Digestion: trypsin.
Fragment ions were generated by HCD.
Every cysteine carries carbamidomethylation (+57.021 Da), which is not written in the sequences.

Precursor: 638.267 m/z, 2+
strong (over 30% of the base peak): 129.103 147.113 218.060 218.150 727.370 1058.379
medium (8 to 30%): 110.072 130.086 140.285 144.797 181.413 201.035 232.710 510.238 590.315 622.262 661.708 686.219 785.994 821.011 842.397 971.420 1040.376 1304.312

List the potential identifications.
GCSEDHSGLDAK
Match confidence: almost certain

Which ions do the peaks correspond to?
110.072 [imm. H] | 129.103 [y1-H2O] | 130.086 [y1-NH3] | 147.113 [y1] | 218.060 [b2] | 218.150 [y2] | 590.315 [y6] | 686.219 [b6] | 727.370 [y7] | 842.397 [y8] | 1040.376 [b10-H2O] | 1058.379 [b10]

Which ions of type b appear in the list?
b2, b6 and b10.